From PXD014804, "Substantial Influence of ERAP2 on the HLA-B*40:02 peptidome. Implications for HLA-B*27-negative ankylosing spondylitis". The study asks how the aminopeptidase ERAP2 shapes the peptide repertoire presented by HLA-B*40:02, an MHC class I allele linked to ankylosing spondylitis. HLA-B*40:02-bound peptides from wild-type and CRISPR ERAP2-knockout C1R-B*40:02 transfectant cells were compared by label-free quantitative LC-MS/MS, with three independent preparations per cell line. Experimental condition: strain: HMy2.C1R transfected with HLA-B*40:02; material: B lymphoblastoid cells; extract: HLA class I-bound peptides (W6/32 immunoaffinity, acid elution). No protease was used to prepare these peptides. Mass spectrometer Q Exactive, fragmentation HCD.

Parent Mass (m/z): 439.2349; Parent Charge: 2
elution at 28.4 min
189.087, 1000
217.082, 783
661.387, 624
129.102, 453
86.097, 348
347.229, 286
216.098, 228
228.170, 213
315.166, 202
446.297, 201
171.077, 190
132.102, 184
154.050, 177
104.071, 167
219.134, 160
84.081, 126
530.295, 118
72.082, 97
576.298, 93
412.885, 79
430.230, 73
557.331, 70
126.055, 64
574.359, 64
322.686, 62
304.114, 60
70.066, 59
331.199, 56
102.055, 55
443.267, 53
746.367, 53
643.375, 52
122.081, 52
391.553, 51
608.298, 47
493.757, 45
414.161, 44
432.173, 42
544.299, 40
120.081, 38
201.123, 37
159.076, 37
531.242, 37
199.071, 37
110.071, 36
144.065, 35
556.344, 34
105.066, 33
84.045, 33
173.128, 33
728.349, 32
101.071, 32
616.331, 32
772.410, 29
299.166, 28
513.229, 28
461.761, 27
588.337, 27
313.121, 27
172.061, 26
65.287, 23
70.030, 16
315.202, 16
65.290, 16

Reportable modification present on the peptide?
No, there is none to report.

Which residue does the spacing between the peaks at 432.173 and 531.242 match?
The step is 99.069; valine (V) has residue mass 99.068 and matches it.

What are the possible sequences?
{"SESQVKSL": "99%"}

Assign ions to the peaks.
189.09 → a2
217.08 → b2
661.39 → y6
86.10 → immonium L/I
347.23 → y3
216.10 → int. SQ
228.17 → int. VK
315.17 → int. SQV
446.30 → y4
132.10 → y1
219.13 → y2
84.08 → immonium K-NH3
72.08 → immonium V
430.23 → p-H2O++
557.33 → y5-NH3
574.36 → y5
322.69 → y6-NH3++
304.11 → b3
331.20 → y6++
102.06 → immonium E
746.37 → b7
643.38 → y6-H2O
414.16 → b4-H2O
432.17 → b4
201.12 → y2-H2O
531.24 → b5
199.07 → b2-H2O
556.34 → y5-H2O
84.05 → immonium E-H2O
101.07 → immonium Q
513.23 → b5-H2O
315.20 → int. VKS

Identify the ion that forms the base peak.
m/z 189.087 is assigned as a2, that is, the first 2 residues (SE), charge 1+, minus CO.

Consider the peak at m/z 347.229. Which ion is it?
At m/z 347.229 the ion is y3, which denotes the last 3 residues (KSL), charge 1+.